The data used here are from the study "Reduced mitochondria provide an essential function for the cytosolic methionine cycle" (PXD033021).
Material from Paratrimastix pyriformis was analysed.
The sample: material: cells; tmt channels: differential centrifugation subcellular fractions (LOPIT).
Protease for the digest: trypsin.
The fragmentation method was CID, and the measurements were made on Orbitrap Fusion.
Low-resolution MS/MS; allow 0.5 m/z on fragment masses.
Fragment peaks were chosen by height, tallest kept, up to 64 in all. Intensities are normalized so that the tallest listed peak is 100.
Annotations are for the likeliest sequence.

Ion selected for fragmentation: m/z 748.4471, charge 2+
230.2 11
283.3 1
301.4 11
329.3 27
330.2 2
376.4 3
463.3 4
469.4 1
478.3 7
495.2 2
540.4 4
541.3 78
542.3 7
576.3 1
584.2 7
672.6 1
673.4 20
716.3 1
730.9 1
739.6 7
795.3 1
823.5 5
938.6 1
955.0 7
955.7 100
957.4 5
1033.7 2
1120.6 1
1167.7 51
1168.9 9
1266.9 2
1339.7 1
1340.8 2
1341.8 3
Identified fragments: 301.4 [a1]; 329.3 [b1]; 376.4 [y1]; 463.3 [y2]; 478.3 [y7++]; 541.3 [b3]; 542.3 [b3 isotope]; 576.3 [y3]; 584.2 [y9++]; 673.4 [y4]; 739.6 [precursor-H2O++]; 823.5 [b6]; 938.6 [y7-NH3]; 955.7 [y7]; 1033.7 [b8]; 1120.6 [b9]; 1167.7 [y9]; 1168.9 [y9 isotope]
Plausible peptides:
1) (+229.16)-VPDPNAPLSK(+229.16) - 99%
Monoisotopic mass: 1494.8812 Da
Share of listed intensity explained: 88%
Cleavages seen: 6 of 9
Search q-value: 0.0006
Order taken from the database: P2-D3, P4-A6